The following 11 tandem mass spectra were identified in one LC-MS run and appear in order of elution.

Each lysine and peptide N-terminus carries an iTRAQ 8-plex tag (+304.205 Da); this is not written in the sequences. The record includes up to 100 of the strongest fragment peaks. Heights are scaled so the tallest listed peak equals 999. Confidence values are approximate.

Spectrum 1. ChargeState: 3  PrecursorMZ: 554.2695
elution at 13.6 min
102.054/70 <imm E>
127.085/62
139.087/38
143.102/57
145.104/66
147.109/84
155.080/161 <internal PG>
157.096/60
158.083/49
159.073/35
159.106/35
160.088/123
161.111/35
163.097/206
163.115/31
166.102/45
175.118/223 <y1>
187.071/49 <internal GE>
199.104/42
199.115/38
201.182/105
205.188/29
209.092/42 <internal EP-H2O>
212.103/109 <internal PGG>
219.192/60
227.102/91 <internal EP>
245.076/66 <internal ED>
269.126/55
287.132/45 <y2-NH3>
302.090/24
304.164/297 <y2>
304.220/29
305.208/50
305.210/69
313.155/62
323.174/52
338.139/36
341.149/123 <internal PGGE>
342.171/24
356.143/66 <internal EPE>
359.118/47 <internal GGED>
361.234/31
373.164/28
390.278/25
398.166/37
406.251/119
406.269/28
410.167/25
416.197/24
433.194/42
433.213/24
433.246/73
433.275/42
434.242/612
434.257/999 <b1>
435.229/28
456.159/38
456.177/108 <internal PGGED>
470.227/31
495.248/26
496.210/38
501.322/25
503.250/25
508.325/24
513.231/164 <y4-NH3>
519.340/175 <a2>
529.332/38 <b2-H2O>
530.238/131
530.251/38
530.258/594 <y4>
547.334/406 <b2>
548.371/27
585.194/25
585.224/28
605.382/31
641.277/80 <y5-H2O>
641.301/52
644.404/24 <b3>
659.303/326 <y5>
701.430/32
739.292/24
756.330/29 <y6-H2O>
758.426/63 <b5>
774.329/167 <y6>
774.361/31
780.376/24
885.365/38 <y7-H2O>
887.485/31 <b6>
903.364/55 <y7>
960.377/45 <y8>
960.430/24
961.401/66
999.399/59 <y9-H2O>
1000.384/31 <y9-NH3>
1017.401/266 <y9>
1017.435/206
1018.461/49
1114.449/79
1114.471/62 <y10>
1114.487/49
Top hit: ELPGGEDEPEER - secure, 99%

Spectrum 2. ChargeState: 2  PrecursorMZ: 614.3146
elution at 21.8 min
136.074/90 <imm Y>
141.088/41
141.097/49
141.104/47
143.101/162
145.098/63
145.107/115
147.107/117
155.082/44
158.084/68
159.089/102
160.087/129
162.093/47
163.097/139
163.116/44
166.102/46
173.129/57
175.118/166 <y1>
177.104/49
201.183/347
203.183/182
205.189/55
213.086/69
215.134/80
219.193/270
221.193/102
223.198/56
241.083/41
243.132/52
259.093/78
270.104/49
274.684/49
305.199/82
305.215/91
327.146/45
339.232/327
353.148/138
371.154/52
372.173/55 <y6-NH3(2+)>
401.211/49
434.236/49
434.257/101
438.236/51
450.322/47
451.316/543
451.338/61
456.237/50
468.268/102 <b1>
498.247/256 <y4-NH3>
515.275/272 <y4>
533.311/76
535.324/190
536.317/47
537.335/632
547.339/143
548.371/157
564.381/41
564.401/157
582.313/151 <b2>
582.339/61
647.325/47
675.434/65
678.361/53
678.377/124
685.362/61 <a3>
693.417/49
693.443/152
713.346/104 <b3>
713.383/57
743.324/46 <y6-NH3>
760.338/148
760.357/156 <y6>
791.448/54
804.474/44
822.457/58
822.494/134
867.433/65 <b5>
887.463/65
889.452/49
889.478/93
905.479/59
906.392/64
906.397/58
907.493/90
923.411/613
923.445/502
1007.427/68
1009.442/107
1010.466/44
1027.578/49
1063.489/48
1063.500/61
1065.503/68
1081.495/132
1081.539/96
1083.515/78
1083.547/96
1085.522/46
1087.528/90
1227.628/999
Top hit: YNMPGWR - probable, 90%

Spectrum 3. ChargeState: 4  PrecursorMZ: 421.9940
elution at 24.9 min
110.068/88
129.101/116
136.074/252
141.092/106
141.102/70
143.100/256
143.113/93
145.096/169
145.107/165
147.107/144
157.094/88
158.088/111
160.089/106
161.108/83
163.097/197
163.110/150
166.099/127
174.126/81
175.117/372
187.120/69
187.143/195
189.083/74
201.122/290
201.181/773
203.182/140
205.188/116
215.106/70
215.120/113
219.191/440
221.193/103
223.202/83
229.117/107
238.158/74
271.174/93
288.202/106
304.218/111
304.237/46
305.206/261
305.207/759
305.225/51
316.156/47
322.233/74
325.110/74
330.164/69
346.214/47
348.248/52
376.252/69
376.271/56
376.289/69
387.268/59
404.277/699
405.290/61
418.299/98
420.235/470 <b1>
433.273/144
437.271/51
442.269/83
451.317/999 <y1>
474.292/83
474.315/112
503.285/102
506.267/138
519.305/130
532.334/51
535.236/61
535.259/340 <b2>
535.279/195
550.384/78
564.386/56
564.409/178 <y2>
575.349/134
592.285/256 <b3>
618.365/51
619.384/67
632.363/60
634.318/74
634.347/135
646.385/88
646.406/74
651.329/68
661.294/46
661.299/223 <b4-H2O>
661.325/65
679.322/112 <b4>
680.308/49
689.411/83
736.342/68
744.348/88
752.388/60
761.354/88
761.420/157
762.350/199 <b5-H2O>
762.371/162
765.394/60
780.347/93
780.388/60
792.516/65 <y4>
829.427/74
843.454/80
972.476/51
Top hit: DDGSTIDLLK - secure, 99%

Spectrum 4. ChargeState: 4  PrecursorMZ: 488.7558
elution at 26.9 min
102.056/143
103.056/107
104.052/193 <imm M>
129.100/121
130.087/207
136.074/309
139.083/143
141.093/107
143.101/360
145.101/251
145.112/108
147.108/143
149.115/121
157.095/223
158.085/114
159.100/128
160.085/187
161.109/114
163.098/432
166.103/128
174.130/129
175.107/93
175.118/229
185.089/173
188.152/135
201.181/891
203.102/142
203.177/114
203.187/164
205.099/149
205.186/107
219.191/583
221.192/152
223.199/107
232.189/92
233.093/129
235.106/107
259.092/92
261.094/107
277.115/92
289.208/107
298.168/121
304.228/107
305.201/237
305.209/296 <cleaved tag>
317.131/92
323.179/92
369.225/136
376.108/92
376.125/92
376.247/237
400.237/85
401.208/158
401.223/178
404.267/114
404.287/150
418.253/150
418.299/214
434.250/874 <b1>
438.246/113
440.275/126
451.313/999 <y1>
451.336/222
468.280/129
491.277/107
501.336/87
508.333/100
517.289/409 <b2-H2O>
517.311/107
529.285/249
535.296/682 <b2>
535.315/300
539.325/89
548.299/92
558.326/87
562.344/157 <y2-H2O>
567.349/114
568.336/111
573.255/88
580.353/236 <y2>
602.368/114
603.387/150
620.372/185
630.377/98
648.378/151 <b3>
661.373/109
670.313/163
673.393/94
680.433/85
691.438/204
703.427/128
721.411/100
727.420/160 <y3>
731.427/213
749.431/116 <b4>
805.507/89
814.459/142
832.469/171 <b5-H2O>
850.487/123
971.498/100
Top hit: ETITTMEDFEK - secure, 99%

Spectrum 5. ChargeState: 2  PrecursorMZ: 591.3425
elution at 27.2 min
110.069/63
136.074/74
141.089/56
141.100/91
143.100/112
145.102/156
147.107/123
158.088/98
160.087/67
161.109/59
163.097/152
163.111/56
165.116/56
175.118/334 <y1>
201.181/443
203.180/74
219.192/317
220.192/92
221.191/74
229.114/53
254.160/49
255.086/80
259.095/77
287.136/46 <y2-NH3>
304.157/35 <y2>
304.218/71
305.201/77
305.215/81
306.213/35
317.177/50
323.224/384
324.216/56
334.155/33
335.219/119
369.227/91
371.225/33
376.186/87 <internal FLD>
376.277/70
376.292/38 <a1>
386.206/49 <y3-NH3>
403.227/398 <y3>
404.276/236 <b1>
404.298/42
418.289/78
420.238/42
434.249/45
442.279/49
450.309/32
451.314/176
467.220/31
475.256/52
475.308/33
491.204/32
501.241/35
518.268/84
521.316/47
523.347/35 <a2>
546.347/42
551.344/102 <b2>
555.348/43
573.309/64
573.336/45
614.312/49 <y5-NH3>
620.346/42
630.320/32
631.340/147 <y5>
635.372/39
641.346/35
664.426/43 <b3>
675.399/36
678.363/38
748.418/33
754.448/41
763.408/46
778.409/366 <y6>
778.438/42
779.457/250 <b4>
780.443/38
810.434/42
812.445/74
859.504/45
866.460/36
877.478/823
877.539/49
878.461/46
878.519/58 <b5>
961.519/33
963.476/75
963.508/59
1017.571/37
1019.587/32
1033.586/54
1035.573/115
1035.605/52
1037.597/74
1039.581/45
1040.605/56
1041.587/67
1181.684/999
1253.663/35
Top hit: VFLDVER - secure, 99%

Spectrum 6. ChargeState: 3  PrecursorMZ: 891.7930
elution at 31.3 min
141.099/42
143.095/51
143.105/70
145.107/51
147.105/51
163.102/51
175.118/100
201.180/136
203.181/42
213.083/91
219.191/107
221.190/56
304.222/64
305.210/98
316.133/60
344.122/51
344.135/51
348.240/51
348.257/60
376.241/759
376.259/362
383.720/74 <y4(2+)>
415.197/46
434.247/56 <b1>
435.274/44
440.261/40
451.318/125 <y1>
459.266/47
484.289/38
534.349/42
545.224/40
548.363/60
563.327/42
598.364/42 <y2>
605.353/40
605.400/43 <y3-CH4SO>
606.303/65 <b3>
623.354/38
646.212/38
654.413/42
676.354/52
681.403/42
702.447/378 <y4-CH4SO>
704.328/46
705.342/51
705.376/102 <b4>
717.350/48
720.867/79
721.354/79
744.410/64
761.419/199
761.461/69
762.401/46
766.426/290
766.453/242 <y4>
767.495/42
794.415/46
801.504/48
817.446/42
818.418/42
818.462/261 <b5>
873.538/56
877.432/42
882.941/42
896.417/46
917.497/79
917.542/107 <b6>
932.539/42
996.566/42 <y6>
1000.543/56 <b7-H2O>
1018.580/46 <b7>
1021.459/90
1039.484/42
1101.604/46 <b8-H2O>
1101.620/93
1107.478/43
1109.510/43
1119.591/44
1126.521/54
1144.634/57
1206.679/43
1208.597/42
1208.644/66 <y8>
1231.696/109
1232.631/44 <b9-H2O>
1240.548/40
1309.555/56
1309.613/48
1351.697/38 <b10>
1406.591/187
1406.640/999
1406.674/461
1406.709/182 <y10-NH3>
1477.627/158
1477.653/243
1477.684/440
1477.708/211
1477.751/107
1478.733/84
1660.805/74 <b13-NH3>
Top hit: EGDVLVTTMTNPDMVPAM(+15.99)K - secure, 99%

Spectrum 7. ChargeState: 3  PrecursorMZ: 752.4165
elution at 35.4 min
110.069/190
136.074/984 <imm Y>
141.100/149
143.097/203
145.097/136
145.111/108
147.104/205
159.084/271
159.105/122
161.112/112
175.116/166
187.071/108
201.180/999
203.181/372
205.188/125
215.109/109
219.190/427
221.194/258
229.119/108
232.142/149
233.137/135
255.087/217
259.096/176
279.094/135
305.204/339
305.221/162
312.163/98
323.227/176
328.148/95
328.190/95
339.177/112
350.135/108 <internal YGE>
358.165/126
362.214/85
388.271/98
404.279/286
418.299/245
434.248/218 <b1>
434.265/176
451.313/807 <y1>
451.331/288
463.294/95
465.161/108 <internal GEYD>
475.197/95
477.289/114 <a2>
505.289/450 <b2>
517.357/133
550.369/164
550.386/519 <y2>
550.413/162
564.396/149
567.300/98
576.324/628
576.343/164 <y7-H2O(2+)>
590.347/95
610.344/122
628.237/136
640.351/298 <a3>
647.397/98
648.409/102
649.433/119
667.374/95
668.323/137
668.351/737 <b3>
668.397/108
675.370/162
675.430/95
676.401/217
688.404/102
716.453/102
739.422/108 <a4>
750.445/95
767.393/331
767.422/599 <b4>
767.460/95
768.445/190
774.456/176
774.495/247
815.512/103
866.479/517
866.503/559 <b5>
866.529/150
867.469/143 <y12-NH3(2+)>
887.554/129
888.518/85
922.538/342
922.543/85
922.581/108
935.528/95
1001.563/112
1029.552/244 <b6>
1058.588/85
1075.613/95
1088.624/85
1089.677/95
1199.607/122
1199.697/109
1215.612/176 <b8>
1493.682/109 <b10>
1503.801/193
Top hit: EAYVVYGEYDLVVK - secure, 99%

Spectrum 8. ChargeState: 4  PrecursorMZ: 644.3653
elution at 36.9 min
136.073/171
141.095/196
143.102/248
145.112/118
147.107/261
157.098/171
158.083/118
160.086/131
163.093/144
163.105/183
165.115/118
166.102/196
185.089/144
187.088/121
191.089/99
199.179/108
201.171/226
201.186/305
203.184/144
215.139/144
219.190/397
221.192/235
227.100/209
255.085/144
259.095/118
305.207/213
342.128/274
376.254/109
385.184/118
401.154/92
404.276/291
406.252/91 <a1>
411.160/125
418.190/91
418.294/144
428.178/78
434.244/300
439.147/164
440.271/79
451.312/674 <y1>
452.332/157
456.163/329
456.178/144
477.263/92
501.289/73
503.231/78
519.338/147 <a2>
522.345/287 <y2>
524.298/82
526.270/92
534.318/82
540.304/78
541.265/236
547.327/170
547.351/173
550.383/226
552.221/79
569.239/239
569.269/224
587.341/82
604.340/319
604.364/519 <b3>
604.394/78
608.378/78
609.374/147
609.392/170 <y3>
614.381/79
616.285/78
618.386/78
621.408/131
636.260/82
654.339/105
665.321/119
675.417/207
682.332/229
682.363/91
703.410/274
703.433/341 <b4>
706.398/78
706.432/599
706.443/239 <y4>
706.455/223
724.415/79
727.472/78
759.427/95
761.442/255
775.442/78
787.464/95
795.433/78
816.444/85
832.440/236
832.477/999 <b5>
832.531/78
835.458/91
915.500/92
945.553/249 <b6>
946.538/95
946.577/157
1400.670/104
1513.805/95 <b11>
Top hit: ELGVEIPEDNILLEPSAK - secure, 99%

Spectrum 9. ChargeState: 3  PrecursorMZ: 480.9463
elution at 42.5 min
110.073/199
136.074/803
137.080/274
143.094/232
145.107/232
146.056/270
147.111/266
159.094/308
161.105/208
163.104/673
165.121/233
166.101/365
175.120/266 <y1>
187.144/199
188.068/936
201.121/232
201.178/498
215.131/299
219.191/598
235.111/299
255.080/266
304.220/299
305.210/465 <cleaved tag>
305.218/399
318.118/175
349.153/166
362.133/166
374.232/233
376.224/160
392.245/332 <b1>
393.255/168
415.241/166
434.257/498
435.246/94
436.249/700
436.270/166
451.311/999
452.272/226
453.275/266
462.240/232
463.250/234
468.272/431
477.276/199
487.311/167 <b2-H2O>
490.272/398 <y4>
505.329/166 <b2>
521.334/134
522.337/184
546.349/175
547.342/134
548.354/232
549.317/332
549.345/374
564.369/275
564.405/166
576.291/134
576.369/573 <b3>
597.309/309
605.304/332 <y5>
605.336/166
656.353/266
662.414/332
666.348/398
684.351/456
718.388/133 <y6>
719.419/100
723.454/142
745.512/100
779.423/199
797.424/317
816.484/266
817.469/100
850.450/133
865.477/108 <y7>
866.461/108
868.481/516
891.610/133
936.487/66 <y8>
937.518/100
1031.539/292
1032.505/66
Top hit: SIAFLDMALR - probable, 90%

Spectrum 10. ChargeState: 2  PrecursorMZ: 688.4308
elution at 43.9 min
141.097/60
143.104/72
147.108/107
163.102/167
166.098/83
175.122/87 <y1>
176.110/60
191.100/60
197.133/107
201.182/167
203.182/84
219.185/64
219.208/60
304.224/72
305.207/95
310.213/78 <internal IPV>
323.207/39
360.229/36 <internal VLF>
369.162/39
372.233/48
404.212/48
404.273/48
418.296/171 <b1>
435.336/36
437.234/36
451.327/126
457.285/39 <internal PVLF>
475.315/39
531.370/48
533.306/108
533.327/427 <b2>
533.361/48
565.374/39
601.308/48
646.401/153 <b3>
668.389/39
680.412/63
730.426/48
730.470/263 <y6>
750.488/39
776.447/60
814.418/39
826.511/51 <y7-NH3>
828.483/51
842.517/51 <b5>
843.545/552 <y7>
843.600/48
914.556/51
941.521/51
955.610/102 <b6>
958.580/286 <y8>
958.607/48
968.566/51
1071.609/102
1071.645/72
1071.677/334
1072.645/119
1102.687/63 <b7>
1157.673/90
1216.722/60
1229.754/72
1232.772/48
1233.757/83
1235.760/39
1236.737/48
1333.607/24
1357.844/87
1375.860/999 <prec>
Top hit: LDIPVLFVR - secure, 99%

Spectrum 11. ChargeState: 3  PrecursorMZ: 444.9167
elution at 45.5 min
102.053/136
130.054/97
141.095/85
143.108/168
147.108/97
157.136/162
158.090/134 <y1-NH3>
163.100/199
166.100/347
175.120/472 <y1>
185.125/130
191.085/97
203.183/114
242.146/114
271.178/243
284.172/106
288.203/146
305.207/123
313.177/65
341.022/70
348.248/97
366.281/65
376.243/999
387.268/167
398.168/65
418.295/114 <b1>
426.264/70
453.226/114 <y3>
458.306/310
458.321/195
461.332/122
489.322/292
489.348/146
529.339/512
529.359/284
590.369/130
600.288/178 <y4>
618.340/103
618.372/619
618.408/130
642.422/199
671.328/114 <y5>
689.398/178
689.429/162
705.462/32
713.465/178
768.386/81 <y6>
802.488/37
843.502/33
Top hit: IFPAFFMR - probable, 90%

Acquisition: Organism(s): Thermococcus eurythermalis. Recorded for this sample: strain: A501; material: cells; medium: Thermococcales rich medium; genome: CP008887-CP008888. Digestion: trypsin. MS/MS acquired on TripleTOF 5600.